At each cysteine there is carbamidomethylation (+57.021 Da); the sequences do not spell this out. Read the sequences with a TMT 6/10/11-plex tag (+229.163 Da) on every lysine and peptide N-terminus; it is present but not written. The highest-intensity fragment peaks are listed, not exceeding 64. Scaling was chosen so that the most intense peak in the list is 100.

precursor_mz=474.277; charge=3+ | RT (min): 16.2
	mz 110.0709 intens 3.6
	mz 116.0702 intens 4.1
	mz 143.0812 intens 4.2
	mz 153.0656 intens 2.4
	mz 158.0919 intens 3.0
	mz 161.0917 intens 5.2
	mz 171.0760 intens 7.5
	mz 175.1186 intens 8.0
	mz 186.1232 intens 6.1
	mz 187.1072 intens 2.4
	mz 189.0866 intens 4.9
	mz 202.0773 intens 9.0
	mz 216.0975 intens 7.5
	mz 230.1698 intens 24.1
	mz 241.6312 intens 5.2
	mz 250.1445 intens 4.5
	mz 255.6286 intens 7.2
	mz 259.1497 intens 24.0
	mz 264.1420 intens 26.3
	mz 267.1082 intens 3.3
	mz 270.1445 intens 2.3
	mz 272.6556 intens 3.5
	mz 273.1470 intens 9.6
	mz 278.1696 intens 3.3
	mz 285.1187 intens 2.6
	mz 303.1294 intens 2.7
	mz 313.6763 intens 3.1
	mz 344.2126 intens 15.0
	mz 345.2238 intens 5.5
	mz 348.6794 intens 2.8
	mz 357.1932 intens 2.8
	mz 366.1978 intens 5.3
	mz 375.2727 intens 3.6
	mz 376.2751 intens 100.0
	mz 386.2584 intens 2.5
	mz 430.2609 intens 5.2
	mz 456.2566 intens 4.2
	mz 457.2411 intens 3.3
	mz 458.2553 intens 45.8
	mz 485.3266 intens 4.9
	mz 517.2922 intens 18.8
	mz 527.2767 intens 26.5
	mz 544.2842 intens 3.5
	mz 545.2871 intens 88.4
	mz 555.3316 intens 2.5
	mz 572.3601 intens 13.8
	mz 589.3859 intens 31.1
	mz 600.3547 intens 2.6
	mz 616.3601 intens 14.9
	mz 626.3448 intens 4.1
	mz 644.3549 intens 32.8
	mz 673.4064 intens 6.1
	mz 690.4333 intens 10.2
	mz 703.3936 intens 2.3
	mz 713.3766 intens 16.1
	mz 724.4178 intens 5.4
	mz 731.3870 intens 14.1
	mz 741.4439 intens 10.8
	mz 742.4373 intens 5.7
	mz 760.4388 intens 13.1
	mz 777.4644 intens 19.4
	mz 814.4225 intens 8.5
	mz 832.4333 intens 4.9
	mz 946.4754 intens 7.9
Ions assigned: 376.2751: y1 | 545.2871: b3 | 458.2553: b2 | 644.3549: b4 | 589.3859: y3 | 527.2767: b3-18 | 230.1698: cleaved tag | 777.4644: y5 | 517.2922: a3 | 713.3766: b5-18 | 344.2126: b1 | 616.3601: a4 | 731.3870: b5 | 572.3601: y3-17 | 760.4388: y5-17 | 690.4333: y4 | 814.4225: b6-18 | 946.4754: b7 | 216.0975: internal TN | 171.0760: internal ST-18 | 673.4064: y4-17 | 161.0917: internal ST-28 | 430.2609: a2 | 832.4333: b6 | 189.0866: internal ST | 626.3448: b4-18 | 303.1294: internal STN | 285.1187: internal STN-18 | 187.1072: internal SV | 703.3936: a5
Proposed peptide: NNSVSTNVK, probability 0.99
Mods: only the fixed ones | Monoisotopic mass: 1419.8087 Da | Bond coverage: 8 of 8 | Protein: Translocation/assembly module TamB (EU348_06300, A0A411DKE7) | Measured neutral mass: 1419.809 Da | Residues whose order the peaks leave open: none

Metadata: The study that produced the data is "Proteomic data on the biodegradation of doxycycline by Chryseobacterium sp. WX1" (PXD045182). The sample was taken from Chryseobacterium sp. P567. The peptides come from proteins digested with trypsin. Setup: Orbitrap Exploris 480, HCD.